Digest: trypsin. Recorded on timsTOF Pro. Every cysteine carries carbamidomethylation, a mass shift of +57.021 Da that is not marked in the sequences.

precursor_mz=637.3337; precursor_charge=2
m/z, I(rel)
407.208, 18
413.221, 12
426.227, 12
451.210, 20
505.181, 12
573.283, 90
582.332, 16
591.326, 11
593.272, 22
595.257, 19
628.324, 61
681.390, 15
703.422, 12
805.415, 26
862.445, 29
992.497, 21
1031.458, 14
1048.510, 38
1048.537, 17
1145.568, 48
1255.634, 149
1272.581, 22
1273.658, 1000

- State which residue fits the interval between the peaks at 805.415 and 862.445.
  A residue mass of 57.021, that of glycine (G), matches the observed gap of 57.030.

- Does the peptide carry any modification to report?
  No, nothing to report.

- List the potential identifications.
  KPGEGLVGETMR
Confidence: high, 99%
Competing matches: -

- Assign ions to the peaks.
  y(3) (407.208), y(5) (593.272), y(7) (805.415), y(8) (862.445), y(10) (1048.510), y(11) (1145.568), y(11)^2+ (573.283), b(6) (582.332), b(7) (681.390), prec-18^2+ (628.324), prec (1273.658)

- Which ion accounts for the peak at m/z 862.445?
  m/z 862.445 = y(8); the last 8 residues (GLVGETMR), charge 1+.

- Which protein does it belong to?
  phosphoenolpyruvate--protein phosphotransferase (ptsP, A0A0H3C823), residues 78 to 89.

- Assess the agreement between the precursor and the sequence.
  theoretical_mz=637.3321; error=+2.5 ppm.